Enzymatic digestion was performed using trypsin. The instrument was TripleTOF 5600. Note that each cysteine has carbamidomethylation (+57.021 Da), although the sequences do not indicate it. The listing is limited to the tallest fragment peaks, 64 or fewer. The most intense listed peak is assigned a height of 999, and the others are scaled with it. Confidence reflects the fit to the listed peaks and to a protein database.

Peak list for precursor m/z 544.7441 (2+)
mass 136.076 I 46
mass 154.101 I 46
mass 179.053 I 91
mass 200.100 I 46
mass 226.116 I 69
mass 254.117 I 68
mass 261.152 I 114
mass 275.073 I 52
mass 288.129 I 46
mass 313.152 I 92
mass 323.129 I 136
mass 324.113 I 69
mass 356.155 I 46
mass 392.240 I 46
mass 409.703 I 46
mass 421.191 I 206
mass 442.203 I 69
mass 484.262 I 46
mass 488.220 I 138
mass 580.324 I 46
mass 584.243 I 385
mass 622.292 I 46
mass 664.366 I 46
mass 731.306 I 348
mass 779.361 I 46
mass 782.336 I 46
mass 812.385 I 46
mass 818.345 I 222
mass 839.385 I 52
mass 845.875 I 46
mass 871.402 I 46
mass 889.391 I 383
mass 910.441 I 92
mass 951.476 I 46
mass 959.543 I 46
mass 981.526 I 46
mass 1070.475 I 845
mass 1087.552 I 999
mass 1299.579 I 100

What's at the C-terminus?
The residue is lysine (K).

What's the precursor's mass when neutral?
Mass (neutral) 1087.474 Da, computed as (m/z − 1.00728) × 2.

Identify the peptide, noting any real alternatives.
QAASFYCNK (99%)

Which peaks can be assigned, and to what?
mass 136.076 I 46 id Imm-Y
mass 154.101 I 46 id ?
mass 179.053 I 91 id ?
mass 200.100 I 46 id b2
mass 226.116 I 69 id ?
mass 254.117 I 68 id b3-NH3
mass 261.152 I 114 id y2
mass 275.073 I 52 id ?
mass 288.129 I 46 id ?
mass 313.152 I 92 id ?
mass 323.129 I 136 id ?
mass 324.113 I 69 id ?
mass 356.155 I 46 id ?
mass 392.240 I 46 id ?
mass 409.703 I 46 id ?
mass 421.191 I 206 id y3
mass 442.203 I 69 id ?
mass 484.262 I 46 id ?
mass 488.220 I 138 id b5-NH3
mass 580.324 I 46 id ?
mass 584.243 I 385 id y4
mass 622.292 I 46 id ?
mass 664.366 I 46 id ?
mass 731.306 I 348 id y5
mass 779.361 I 46 id ?
mass 782.336 I 46 id ?
mass 812.385 I 46 id ?
mass 818.345 I 222 id y6
mass 839.385 I 52 id ?
mass 845.875 I 46 id ?
mass 871.402 I 46 id ?
mass 889.391 I 383 id y7
mass 910.441 I 92 id ?
mass 951.476 I 46 id ?
mass 959.543 I 46 id ?
mass 981.526 I 46 id ?
mass 1070.475 I 845 id ?
mass 1087.552 I 999 id ?
mass 1299.579 I 100 id ?

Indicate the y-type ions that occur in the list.
y2, y3, y4, y5, y6 and y7.

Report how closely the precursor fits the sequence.
The theoretical m/z is 544.7451, which gives an error of -1.9 ppm.

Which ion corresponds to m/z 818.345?
m/z: 818.345 | Ion: y6 | Description: the last 6 residues (SFYCNK), charge 1+

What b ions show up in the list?
b2.